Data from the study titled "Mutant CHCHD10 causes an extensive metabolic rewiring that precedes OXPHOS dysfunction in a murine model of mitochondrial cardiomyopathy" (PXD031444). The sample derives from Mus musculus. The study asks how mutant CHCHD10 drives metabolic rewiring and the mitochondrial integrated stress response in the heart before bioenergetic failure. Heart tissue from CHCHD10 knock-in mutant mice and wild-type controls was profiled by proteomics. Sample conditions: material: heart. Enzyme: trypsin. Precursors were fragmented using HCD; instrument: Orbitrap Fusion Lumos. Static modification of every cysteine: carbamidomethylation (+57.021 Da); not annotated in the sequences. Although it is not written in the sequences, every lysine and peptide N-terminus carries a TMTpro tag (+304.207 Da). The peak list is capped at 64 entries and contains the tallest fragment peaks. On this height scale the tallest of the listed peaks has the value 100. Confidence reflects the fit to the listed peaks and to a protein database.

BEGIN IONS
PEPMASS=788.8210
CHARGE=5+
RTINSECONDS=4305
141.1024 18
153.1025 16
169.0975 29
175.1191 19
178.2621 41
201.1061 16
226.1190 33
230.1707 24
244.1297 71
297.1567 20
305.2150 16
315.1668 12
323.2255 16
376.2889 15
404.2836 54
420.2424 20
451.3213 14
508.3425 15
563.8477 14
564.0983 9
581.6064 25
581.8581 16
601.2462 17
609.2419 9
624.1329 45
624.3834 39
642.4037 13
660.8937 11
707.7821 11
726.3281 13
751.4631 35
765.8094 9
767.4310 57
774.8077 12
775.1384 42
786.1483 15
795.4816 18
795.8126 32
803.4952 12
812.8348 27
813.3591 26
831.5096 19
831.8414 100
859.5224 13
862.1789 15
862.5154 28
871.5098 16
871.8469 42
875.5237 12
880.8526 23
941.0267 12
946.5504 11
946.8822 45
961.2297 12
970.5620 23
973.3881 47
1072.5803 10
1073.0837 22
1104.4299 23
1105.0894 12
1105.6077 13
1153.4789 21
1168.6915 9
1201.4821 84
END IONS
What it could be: {"KLDREEIKPVMALGM[+15.9949]VPMCSYQMER": "65%", "KLDREEIKPVM[+15.9949]ALGMVPMCSYQMER": "30%"}
Protein match: Carnitine O-palmitoyltransferase 1, muscle isoform (Cpt1b, Q924X2); Location: 287-311; Species: Mus musculus; Neutral mass: 3939.069 Da
Fragment assignments, assuming the first:
  175.1191 y1
  726.3281 y5
  813.3591 y6
  973.3881 y7
  1104.4299 y8
  1201.4821 y9
  601.2462 y9 2+
  642.4037 b8 3+
  707.7821 b10 3+
  751.4631 b11 3+
  775.1384 b12 3+
  812.8348 b13 3+
  831.8414 b14 3+
  880.8526 b15 3+
  305.2150 intact tag